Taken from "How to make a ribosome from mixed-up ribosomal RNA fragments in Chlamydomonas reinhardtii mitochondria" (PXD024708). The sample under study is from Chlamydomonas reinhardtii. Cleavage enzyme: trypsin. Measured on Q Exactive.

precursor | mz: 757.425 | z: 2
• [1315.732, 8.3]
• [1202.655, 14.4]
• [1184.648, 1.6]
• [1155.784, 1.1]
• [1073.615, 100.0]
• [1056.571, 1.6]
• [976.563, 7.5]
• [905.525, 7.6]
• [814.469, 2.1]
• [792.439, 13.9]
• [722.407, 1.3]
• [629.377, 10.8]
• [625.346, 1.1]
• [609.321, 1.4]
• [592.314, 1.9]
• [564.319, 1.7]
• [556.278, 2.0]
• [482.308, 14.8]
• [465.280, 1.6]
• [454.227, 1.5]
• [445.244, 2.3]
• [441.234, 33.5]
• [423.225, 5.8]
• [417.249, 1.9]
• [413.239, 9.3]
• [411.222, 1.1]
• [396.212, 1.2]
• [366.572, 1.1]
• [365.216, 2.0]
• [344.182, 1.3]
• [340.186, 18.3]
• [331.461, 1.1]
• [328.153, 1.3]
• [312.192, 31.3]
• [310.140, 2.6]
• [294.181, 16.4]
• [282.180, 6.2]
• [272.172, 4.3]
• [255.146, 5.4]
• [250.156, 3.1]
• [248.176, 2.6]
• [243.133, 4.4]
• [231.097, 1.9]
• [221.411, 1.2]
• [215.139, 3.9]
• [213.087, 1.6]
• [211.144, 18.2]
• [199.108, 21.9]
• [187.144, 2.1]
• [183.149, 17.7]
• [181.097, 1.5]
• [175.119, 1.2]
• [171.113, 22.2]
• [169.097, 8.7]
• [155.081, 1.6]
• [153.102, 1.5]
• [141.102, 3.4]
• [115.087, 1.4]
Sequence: TPLEPALYFPLPR
Estimated probability: 0.99
Could also be: n/a
PTMs: none
Chemical formula: C74H112N16O18
Calculated monoisotopic mass: 1512.8341 Da
Explained intensity: 91%
Bond coverage: 10 of 12
Source protein: Ribosomal protein L27 (CHLRE_01g053600v5, A0A2K3E880)
Protein positions: 113-125
Stretches of unproven order: T1-P2, P10-L11
Assigned peaks:
ion	m/z
int(PA-CO)	141.102
int(PA)	169.097
a(2)	171.113
y(1)	175.119
b(2)-H2O	181.097
int(PL-CO)	183.149
b(2)	199.108
int(PL)	211.144
int(LE-CO)	215.139
int(LE)	243.133
y(2)-NH3	255.146
y(2)	272.172
int(PAL)	282.180
b(3)-H2O	294.181
b(3)	312.192
int(PLE)	340.186
int(LEPA)	411.222
a(4)	413.239
b(4)-H2O	423.225
b(4)	441.234
int(PALY)	445.244
y(4)-NH3	465.280
y(4)	482.308
int(PALYF)	592.314
b(6)	609.321
y(5)	629.377
b(7)	722.407
y(6)	792.439
y(7)	905.525
y(8)	976.563
y(9)	1073.615
y(10)-H2O	1184.648
y(10)	1202.655
y(11)	1315.732